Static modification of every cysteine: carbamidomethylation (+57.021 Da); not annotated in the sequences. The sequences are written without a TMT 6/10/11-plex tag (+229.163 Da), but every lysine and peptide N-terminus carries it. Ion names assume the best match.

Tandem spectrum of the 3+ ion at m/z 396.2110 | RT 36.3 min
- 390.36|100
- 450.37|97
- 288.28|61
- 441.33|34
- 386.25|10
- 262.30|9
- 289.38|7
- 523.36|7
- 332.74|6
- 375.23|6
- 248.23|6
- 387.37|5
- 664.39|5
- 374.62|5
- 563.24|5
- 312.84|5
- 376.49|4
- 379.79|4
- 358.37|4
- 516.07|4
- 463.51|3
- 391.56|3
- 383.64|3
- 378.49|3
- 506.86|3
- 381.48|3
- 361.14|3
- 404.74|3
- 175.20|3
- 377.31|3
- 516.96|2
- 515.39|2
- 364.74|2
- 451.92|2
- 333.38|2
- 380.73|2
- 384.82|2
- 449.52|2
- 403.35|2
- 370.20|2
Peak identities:
  175.20 y1
  262.30 b3 2+
  288.28 y2
  312.84 b4 2+
  332.74 y5 2+
  358.37 a2
  386.25 b2
  390.36 p-H2O 3+
  441.33 b6-H2O 2+
  450.37 b6 2+
  506.86 b7 2+
  523.36 b3
  563.24 y4
  664.39 y5
Peptide matches:
#1 GVHTCDLR (prob. 0.95)
PTMs: only the fixed ones
Calculated mass: 1185.6127 Da
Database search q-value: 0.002
Source protein: Uncharacterized protein (PAPYR_5712, A0ABQ8UGY1)
Protein's organism: Paratrimastix pyriformis
Order not fixed by the main ion series: G1-V2, C5-D6

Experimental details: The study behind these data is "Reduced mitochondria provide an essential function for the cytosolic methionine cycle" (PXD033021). Species sampled: Paratrimastix pyriformis. Protease for the digest: trypsin. The instrument in this experiment was Orbitrap Fusion; ions were fragmented by CID. The fragment scans are low resolution (about ±0.5 m/z).